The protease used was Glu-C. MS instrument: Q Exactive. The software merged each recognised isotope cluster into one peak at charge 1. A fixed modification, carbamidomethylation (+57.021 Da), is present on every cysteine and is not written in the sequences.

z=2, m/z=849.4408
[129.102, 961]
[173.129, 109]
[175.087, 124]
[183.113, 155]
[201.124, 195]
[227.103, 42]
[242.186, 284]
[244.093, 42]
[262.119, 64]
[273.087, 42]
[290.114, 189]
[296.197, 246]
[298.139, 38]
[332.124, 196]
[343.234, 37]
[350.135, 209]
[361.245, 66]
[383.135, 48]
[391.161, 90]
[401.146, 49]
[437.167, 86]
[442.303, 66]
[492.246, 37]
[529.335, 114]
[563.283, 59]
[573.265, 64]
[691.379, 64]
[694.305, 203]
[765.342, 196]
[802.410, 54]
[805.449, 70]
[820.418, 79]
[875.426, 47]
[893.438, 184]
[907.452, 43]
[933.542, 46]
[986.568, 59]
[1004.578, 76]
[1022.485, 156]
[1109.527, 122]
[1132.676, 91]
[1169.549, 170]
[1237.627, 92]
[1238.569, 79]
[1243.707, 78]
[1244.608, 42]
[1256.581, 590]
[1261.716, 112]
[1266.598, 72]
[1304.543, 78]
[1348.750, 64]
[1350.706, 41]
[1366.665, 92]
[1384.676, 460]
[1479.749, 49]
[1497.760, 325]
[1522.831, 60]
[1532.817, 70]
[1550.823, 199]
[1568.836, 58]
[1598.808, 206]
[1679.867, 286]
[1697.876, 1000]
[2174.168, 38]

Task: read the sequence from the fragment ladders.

The precursor ion (m/z 849.4408, charge 2+) has a neutral mass of 1696.867 Da.

y series, C-terminal end first, starting from the mass of water plus a proton (19.018):
y ion 350.135: +331.117 = an open gap
y ion 437.167: +87.032 = S
y ion 694.305: +257.138 = a gap (could be E + K, or R + T, in either order)
y ion 765.342: +71.037 = A
y ion 893.438: +128.096 = K
y ion 1022.485: +129.047 = E
y ion 1169.549: +147.064 = F
y ion 1256.581: +87.032 = S
y ion 1384.676: +128.095 = K
y ion 1497.760: +113.084 = L/I
y ion 1598.808: +101.048 = T
From the last y ion to the whole peptide (MH+): 99.07 = V

Series: b; read from: N-terminus; start: a proton (1.007):
b2 201.124: +200.117 = a gap (could be L/I + S, or T + V, in either order)
b4 442.303: +241.179 = a gap (could be K + L/I, in either order)
b5 529.335: +87.032 = S
b7 805.449: +276.114 = a gap (could be E + F, in either order)
b8 933.542: +128.093 = K
b9 1004.578: +71.036 = A
b10 1132.676: +128.098 = K
b11 1261.716: +129.040 = E
b12 1348.750: +87.034 = S
b ion 1550.823: +202.073 = a gap (could be A + M, or D + S, in either order)
Step from the final b ion to the whole peptide (MH+ - H2O): 129.04 = E

These singly charged ions give only part of the sequence: VTLKSFEKAKES<gap 202.073>E. L stands for leucine or isoleucine, which have the same mass.

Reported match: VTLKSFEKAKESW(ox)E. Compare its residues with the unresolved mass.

202.073: W(ox), 202.074 by calculation
Whole peptide: calculated 1696.867 Da, measured 1696.867.

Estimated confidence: good, 90%
Peaks accounted for: {"y2": 350.135, "y3": 437.167, "y5": 694.305, "y6": 765.342, "y7": 893.438, "y8": 1022.485, "y9": 1169.549, "y10": 1256.581, "y11": 1384.676, "y12": 1497.760, "y13": 1598.808, "b2": 201.124, "b4": 442.303, "b5": 529.335, "b7": 805.449, "b8": 933.542, "b9": 1004.578, "b10": 1132.676, "b11": 1261.716, "b12": 1348.750, "b13": 1550.823, "y2-H2O": 332.124, "y7-H2O": 875.426, "y10-H2O": 1238.569, "y11-H2O": 1366.665, "y12-H2O": 1479.749, "b2-H2O": 183.113, "b3-H2O": 296.197, "b9-H2O": 986.568, "b11-H2O": 1243.707, "b13-H2O": 1532.817, "a2": 173.129, "a13": 1522.831, "precursor": 1697.876, "internal-LK": 242.186, "internal-SW(ox)-CO": 262.119, "internal-SW(ox)": 290.114, "internal-TLK": 343.234, "internal-KSFE": 492.246}